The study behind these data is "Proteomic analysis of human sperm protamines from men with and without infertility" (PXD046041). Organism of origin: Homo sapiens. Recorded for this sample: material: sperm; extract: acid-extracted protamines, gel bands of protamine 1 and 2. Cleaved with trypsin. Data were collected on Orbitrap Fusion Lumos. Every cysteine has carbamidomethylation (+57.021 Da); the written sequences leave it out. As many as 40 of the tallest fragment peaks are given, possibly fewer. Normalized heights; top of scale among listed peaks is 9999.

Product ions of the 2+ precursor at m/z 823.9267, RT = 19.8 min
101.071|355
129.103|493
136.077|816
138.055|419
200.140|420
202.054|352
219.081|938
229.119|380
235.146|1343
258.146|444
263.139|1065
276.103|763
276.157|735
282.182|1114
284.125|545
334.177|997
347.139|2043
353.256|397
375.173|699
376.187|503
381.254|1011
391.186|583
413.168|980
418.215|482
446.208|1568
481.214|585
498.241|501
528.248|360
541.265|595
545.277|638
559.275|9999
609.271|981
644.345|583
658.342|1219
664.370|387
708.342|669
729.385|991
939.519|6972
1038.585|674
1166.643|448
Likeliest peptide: YVAM(ox)QVPIAVPADEK [99%]
PTMs: oxidation on M4
Calculated mass: 1645.8385 Da
Precursor mass error: +0.2 ppm
Matched intensity: 91%
Backbone bonds with an ion: 10 of 14
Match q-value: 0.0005
Taxon: Homo sapiens
Order taken from the database: Y1-V2, P7-I8, P11-A12, E14-K15
Fragment assignments:
101.071,Imm-Q
129.103,y_1-H2O
136.077,Imm-Y
219.081,internal AM(ox)
235.146,a_2
258.146,y_2-H2O
263.139,b_2
276.103,internal M(ox)Q
276.157,y_2
282.182,internal PIA
284.125,internal PAD
334.177,b_3
347.139,internal AM(ox)Q
375.173,internal M(ox)QV
381.254,internal VPIA
391.186,y_3
413.168,internal PADE
446.208,internal VAM(ox)Q
481.214,b_4
541.265,y_5-H2O
545.277,b_5-CH4SO
559.275,y_5
609.271,b_5
644.345,b_6-CH4SO
658.342,y_6
708.342,b_6
729.385,y_7
939.519,y_9
1038.585,y_10
1166.643,y_11